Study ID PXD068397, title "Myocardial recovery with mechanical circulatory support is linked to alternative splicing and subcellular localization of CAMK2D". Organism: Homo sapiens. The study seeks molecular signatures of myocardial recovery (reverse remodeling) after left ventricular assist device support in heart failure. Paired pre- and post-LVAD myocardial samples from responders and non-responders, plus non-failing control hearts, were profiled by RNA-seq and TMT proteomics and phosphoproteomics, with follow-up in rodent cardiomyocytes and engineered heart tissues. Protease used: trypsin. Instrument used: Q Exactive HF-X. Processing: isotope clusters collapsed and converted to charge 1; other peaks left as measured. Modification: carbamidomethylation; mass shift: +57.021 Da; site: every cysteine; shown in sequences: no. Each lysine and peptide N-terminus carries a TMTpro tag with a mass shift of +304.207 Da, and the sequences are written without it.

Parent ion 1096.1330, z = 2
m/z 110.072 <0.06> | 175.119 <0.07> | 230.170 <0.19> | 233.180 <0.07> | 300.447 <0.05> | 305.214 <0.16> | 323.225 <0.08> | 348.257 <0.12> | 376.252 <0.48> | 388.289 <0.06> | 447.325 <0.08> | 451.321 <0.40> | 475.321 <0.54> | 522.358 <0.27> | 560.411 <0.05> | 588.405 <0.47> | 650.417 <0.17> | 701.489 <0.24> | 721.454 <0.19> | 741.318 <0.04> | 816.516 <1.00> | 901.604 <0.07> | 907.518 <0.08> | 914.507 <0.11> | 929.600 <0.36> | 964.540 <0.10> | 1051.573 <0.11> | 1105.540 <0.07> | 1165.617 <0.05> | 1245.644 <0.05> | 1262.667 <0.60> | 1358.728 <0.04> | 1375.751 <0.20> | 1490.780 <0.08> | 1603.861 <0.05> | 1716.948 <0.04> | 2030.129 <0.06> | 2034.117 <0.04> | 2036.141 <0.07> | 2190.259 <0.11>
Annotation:
305.21  whole tag
348.26  a1
376.25  b1
447.33  a2
451.32  y1
475.32  b2
522.36  y2
560.41  a3
588.41  b3
650.42  y3
701.49  b4
721.45  y4
816.52  b5
901.60  a6
907.52  y6
929.60  b6
964.54  y7
1051.57  y8
1165.62  y9
1245.64  y10-NH3
1262.67  y10
1358.73  y11-NH3
1375.75  y11
1490.78  y12
1603.86  y13
1716.95  y14
Call: AVLLDLPNSGGEAQAK (prob. 0.99)
PTMs: only the fixed ones
Molecular formula: C84[13C]14H165N21[15N]4O30
Calculated monoisotopic mass: 2190.2505 Da
Bond coverage: 14 of 15
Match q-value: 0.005
Protein's organism: Homo sapiens
Peptide ends: one end was not made by the enzyme
Order not fixed by the main ion series: G11-E12